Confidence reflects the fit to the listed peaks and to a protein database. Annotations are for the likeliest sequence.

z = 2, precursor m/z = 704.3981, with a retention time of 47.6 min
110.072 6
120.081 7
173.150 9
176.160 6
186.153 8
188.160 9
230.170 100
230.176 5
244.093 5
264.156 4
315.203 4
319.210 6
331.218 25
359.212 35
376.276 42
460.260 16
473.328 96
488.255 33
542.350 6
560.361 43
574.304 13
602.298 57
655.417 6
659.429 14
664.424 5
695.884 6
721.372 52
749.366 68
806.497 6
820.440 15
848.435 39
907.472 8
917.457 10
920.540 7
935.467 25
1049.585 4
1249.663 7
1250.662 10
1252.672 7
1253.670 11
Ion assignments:
Imm-F 120.08
cleaved tag 230.17
internal EN 244.09
a_1 331.22
b_1 359.21
y_1 376.28
a_2 460.26
y_2 473.33
b_2 488.26
y_3-H2O 542.35
y_3 560.36
a_3 574.30
b_3 602.30
y_4 659.43
precursor-NH3++ 695.88
a_4 721.37
b_4 749.37
y_5 806.50
a_5 820.44
b_5 848.44
a_6 907.47
b_6-H2O 917.46
y_6 920.54
b_6 935.47
y_7 1049.59
Best hit: [+229.1629]-EENFVSPK[+229.1629] (99%)
Modifications: a TMT 6/10/11-plex tag on the N-terminus and a TMT 6/10/11-plex tag on K8
Molecular formula: C58[13C]8H104N12[15N]2O19
Precursor error: +0.4 ppm
Explained intensity: 88%
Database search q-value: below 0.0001
Protein: Insulin-like growth factor 2 mRNA-binding protein 3 (IGF2BP3, O00425)
Residues: 476-483
Taxon: Homo sapiens
Measured neutral mass: 1406.782 Da
Order taken from the database: none

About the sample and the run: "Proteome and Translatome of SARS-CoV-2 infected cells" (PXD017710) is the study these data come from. The sample under study is from Homo sapiens. Sample conditions: run type: fraction series; material: cells; fraction: 3. Proteins were cut into peptides with trypsin. Run on Q Exactive HF, fragmented with HCD.